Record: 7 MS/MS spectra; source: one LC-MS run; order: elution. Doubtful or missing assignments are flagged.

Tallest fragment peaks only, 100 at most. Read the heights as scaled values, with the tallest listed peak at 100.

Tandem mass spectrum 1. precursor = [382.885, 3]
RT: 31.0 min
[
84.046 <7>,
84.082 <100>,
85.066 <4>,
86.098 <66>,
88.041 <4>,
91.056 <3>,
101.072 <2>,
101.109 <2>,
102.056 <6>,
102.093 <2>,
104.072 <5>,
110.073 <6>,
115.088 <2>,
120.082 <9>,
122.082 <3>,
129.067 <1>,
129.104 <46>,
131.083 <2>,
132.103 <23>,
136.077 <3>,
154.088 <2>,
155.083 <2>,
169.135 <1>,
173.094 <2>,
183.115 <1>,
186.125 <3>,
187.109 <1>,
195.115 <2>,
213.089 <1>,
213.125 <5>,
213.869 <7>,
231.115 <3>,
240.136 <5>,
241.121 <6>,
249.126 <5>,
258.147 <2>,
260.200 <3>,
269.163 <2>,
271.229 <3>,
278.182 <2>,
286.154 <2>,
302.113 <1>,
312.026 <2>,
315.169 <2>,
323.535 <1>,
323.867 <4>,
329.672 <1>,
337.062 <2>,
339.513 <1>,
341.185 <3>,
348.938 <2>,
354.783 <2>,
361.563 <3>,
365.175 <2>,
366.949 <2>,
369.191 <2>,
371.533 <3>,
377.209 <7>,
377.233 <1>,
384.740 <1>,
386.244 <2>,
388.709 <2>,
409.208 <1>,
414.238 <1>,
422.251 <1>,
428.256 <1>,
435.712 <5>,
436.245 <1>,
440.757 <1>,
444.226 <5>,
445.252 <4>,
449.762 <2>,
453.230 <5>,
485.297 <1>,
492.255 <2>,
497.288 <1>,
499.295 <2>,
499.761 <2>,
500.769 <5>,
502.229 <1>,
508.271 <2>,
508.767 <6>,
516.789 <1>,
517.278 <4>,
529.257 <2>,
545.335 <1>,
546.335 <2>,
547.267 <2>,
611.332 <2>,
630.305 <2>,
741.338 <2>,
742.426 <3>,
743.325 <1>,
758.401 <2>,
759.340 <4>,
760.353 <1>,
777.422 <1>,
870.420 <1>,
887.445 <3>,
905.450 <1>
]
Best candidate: EKLQRCEKI (confidence 90%)
Annotated peaks: 132.103 y(1), 260.200 y(2), 492.255 y(4), 388.709 y(6)²⁺, 445.252 y(7)²⁺, 258.147 b(2), 499.295 b(4), 758.401 b(6), 887.445 b(7), 444.226 b(7)²⁺, 508.271 b(8)²⁺, 436.245 y(7)-H2O²⁺, 240.136 b(2)-H2O, 241.121 b(2)-NH3, 870.420 b(7)-NH3, 435.712 b(7)-NH3²⁺, 499.761 b(8)-NH3²⁺, 102.056 a(1), 377.209 precursor-NH3³⁺, 84.046 immonium E-H2O, 84.082 immonium K-NH3, 86.098 immonium L/I, 101.072 immonium Q, 101.109 immonium K

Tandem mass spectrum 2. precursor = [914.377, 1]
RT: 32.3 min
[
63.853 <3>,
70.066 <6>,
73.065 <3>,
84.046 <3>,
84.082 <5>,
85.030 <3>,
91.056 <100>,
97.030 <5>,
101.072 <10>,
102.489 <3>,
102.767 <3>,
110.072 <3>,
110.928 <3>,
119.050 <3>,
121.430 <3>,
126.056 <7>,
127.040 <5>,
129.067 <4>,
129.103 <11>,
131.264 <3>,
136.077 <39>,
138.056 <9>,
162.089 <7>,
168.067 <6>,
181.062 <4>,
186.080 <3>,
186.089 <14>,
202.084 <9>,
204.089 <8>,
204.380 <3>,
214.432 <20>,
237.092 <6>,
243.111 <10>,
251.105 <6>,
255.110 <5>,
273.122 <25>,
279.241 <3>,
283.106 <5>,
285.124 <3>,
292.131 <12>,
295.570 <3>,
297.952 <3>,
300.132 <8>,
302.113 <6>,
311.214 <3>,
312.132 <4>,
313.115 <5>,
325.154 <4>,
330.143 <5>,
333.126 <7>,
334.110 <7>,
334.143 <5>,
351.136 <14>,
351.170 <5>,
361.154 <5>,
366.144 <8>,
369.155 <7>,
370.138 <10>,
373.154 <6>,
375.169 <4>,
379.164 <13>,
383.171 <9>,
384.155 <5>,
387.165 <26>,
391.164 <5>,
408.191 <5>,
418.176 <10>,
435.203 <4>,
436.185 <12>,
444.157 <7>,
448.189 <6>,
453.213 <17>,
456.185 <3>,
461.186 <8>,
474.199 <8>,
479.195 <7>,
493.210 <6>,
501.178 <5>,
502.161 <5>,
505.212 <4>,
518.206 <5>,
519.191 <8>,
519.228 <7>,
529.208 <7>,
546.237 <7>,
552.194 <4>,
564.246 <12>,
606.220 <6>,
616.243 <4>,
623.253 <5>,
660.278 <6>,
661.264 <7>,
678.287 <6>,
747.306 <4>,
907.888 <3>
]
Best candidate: AGYSGQNSM (confidence 99%)
Chemical formula: C36H55N11O15S
Annotated peaks: 237.092 y(2), 351.136 y(3), 479.195 y(4), 623.253 y(6), 129.067 b(2), 292.131 b(3), 379.164 b(4), 436.185 b(5), 564.246 b(6), 678.287 b(7), 333.126 y(3)-H2O, 461.186 y(4)-H2O, 518.206 y(5)-H2O, 519.191 y(5)-NH3, 606.220 y(6)-NH3, 361.154 b(4)-H2O, 418.176 b(5)-H2O, 546.237 b(6)-H2O, 660.278 b(7)-H2O, 661.264 b(7)-NH3, 747.306 b(8)-H2O, 101.072 a(2), 351.170 a(4), 408.191 a(5), 255.110 internal-SGQ-H2O, 273.122 internal-SGQ, 300.132 internal-GQN, 312.132 internal-QNS-H2O, 330.143 internal-QNS, 387.165 internal-SGQN, 84.046 immonium Q-NH3, 136.077 immonium Y

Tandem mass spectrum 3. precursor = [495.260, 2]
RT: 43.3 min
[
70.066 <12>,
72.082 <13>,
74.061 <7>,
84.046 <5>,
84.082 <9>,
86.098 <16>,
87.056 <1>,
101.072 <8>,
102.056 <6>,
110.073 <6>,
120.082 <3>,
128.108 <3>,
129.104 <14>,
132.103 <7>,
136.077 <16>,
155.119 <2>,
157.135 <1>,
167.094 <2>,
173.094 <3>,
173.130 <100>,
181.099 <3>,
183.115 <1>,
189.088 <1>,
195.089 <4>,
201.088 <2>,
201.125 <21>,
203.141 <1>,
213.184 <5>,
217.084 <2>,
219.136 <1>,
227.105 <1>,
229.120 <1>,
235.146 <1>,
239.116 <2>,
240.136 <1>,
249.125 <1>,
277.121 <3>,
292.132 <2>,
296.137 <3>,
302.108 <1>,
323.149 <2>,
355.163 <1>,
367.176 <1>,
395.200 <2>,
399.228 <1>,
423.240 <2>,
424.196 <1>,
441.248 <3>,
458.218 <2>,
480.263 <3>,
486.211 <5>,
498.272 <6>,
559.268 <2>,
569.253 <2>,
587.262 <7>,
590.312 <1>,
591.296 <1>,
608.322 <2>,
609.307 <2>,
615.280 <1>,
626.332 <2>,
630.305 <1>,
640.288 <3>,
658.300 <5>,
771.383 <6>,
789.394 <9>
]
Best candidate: TVYQGHTAL (confidence 99%)
Chemical formula: C44H68N12O14
Annotated peaks: 132.103 y(1), 203.141 y(2), 441.248 y(4), 498.272 y(5), 626.332 y(6), 789.394 y(7), 395.200 y(7)²⁺, 201.125 b(2), 423.240 y(4)-H2O, 480.263 y(5)-H2O, 608.322 y(6)-H2O, 609.307 y(6)-NH3, 771.383 y(7)-H2O, 183.115 b(2)-H2O, 74.061 a(1), 173.130 a(2), 167.094 internal-GH-CO, 173.094 internal-TA, 195.089 internal-GH, 239.116 internal-HT, 292.132 internal-YQ, 296.137 internal-GHT, 323.149 internal-QGH, 367.176 internal-GHTA, 424.196 internal-QGHT, 486.211 internal-YQGH, 72.082 immonium V, 84.046 immonium Q-NH3, 86.098 immonium L/I, 101.072 immonium Q, 110.073 immonium H, 136.077 immonium Y

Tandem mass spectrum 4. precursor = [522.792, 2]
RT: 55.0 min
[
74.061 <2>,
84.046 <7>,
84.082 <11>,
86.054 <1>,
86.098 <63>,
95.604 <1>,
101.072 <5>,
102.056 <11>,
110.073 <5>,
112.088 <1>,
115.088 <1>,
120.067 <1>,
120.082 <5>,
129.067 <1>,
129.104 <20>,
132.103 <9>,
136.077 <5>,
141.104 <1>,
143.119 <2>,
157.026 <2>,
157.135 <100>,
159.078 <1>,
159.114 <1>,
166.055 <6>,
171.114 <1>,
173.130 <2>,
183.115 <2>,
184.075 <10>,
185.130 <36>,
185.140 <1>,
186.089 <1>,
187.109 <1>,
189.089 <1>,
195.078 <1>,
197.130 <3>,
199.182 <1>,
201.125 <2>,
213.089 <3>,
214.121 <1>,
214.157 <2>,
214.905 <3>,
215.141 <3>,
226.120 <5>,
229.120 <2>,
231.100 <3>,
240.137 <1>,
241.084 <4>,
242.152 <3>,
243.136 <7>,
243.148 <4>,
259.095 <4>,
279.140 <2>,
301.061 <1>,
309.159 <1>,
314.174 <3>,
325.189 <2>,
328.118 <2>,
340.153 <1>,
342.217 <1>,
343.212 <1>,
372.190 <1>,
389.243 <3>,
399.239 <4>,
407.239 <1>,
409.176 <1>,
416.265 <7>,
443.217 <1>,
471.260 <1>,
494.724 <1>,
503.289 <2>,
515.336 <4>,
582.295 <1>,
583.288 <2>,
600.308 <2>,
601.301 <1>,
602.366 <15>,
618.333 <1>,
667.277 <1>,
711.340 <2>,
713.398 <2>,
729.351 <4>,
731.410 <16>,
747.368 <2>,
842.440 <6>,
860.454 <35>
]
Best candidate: AIEESVRQL (confidence 99%)
Chemical formula: C44H77N13O16
Annotated peaks: 132.103 y(1), 416.265 y(3), 515.336 y(4), 602.366 y(5), 731.410 y(6), 860.454 y(7), 185.130 b(2), 314.174 b(3), 443.217 b(4), 242.152 y(2)-H2O, 243.136 y(2)-NH3, 399.239 y(3)-NH3, 713.398 y(6)-H2O, 842.440 y(7)-H2O, 157.135 a(2), 159.114 internal-SV-CO, 187.109 internal-SV, 231.100 internal-EE-CO, 241.084 internal-EE-H2O, 259.095 internal-EE, 343.212 internal-SVR, 84.046 immonium E-H2O, 86.098 immonium L/I, 101.072 immonium Q, 102.056 immonium E, 112.088 immonium R-NH3

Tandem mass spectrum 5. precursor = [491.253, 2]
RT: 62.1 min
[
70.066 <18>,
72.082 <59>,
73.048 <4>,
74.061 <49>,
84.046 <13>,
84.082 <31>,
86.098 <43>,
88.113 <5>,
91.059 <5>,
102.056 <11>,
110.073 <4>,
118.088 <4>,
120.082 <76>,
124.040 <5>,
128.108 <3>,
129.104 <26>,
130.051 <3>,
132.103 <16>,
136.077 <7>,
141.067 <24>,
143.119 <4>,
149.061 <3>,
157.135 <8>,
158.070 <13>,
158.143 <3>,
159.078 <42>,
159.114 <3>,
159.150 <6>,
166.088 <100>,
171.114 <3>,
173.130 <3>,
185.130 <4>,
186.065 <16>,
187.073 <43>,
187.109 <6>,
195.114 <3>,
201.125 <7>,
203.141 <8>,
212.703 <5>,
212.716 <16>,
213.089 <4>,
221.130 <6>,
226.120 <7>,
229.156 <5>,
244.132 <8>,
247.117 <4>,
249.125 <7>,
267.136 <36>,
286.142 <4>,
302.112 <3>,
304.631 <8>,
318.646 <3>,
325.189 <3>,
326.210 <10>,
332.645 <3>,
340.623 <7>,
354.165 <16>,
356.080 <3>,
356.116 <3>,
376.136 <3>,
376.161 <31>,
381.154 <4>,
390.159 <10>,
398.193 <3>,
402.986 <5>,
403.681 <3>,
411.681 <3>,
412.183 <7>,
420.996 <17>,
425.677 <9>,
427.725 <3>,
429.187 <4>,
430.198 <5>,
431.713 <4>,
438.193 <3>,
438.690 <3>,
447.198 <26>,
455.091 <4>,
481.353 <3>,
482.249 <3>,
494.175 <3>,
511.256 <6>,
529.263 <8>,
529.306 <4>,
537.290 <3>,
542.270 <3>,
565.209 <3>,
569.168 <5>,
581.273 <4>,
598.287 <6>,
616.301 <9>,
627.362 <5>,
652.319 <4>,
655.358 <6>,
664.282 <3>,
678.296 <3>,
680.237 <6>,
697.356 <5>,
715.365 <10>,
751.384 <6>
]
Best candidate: GEDKVSVTF (confidence 99%)
Chemical formula: C43H68N10O16
Annotated peaks: 166.088 y(1), 267.136 y(2), 187.073 b(2), 430.198 b(4), 529.263 b(5), 616.301 b(6), 715.365 b(7), 249.125 y(2)-H2O, 412.183 b(4)-H2O, 511.256 b(5)-H2O, 598.287 b(6)-H2O, 697.356 b(7)-H2O, 159.078 a(2), 482.249 precursor-H2O²⁺, 72.082 immonium V, 74.061 immonium T, 84.046 immonium E-H2O, 84.082 immonium K-NH3, 102.056 immonium E, 120.082 immonium F

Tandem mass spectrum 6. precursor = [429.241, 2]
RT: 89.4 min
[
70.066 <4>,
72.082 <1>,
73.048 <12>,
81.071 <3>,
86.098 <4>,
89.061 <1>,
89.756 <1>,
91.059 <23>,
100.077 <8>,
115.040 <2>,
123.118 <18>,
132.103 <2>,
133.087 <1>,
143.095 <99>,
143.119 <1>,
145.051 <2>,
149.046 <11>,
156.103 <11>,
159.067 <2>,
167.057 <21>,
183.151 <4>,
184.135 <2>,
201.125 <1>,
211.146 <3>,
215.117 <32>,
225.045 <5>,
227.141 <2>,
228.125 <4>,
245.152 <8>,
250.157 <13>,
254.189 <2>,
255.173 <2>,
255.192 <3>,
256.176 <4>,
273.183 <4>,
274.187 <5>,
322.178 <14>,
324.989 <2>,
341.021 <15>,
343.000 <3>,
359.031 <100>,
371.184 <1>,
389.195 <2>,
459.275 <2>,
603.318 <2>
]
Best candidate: no reliable match

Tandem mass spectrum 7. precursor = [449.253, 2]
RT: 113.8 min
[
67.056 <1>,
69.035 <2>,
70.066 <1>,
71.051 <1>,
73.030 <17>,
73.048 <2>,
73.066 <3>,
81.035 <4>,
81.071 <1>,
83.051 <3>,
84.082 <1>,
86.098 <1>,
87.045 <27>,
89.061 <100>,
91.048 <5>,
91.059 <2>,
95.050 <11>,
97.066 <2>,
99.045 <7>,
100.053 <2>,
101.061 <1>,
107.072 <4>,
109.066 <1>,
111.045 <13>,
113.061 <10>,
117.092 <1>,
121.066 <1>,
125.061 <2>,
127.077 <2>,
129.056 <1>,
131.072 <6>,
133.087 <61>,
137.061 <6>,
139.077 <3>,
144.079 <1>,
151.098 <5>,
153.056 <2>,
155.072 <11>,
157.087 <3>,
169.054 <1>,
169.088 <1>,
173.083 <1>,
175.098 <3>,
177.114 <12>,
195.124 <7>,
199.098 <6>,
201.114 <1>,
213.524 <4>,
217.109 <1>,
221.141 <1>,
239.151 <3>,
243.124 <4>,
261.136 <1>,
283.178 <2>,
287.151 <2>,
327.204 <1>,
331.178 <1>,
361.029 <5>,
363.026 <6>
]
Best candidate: unassigned

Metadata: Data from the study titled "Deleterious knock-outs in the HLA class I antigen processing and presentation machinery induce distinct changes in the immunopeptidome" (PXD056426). The sample is from Homo sapiens. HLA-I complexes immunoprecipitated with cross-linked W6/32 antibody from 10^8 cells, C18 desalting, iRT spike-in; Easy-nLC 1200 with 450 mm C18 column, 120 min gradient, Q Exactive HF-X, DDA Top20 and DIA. Conditions of this sample: strain: HAP1; material: cultured cells; extract: HLA class I immunopeptides (W6/32 immunoprecipitation). Keep in mind that nobody digested this sample with a protease before measuring it. Fragmentation method: HCD.